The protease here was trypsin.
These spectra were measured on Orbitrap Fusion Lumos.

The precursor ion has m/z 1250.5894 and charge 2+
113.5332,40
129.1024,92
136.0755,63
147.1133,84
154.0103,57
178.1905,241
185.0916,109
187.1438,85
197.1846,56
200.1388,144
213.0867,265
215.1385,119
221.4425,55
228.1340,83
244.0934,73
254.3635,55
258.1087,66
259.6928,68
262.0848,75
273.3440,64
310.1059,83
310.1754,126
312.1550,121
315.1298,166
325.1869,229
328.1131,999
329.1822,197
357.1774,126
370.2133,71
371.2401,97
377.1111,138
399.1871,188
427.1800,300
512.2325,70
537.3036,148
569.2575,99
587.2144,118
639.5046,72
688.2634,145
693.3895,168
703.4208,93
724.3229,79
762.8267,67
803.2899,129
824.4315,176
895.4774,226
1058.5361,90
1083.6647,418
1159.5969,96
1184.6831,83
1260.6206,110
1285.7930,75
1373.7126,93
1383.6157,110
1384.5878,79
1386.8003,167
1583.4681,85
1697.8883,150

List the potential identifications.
{"DPDVC[Carbamidomethyl]TDPVQLTTYAMGVNIYK": "99%"}

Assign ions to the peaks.
147.1133  y1
310.1754  y2
537.3036  y4
693.3895  y6
824.4315  y7
895.4774  y8
1058.5361  y9
1159.5969  y10
1260.6206  y11
1373.7126  y12
1697.8883  y15
213.0867  b2
328.1131  b3
427.1800  b4
587.2144  b5
688.2634  b6
803.2899  b7
129.1024  y1-H2O
310.1059  b3-H2O
185.0916  a2
399.1871  a4
187.1438  LT-CO internal
200.1388  VQ-CO internal
215.1385  LT internal
228.1340  VQ internal
262.0848  C[Carbamidomethyl]T internal
312.1550  PDV internal
325.1869  PVQ internal
377.1111  C[Carbamidomethyl]TD internal
136.0755  Y immonium

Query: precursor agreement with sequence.
Using the theoretical m/z of 1250.5904, one obtains an error of -0.8 ppm.

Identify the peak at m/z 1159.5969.
The ion y10 accounts for m/z 1159.5969: the last 10 residues (TYAMGVNIYK), charge 1+.

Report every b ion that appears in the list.
b2, b3, b4, b5, b6 and b7.

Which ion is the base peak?
The ion b3 gives the peak at m/z 328.1131; it corresponds to the first 3 residues (DPD), charge 1+.